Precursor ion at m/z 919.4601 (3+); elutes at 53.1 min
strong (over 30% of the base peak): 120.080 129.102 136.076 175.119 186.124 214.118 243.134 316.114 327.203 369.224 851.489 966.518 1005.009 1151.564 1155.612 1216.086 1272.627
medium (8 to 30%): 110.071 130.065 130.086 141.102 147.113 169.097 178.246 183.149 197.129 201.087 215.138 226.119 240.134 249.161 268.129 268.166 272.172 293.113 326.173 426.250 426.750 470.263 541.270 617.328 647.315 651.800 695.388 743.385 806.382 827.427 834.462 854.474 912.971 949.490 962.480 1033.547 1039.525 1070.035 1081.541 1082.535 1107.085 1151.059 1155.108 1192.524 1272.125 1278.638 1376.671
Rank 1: NVLEYEPSTALFVPDDDPLRFYR
Confidence: 90%
Modifications: none
Calculated monoisotopic mass: 2755.3493 Da
Precursor mass error: +3.3 ppm
Matched intensity: 50%
Cleavages seen: 10 of 22
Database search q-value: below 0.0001
From protein: peptide chain release factor N(5)-glutamine methyltransferase (prmC, A0A2M8M8L2)
Location: 207-229
Observed mass: 2755.358 Da
Residues the ladder does not order: N1-V2, Y5-E6, P7-S8, T9-V13, P14-D15, P18-Y22
Fragment assignments: {"F immonium": 120.080, "Y immonium": 136.076, "y1": 175.119, "a2": 186.124, "b2": 214.118, "int(DPL)": 326.173, "b3": 327.203, "y6 2+": 426.250, "y6 2+ iso1": 426.750, "int(PSTAL)": 470.263, "y8 2+": 541.270, "int(PSTALF)": 617.328, "y10 2+": 647.315, "y6-NH3": 834.462, "y6": 851.489, "y15 2+": 912.971, "y7-NH3": 949.490, "y7": 966.518, "y17 2+": 1005.009, "y8": 1081.541, "y8 iso1": 1082.535, "y19 2+": 1151.059, "y19 2+ iso1": 1151.564, "y21 2+": 1272.125, "y21 2+ iso1": 1272.627}

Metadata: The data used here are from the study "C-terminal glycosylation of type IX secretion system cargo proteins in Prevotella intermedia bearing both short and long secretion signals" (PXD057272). The sample under study is from Prevotella intermedia ATCC 25611 = DSM 20706. Protease: trypsin. Measurements were performed with Orbitrap Fusion Lumos as the instrument.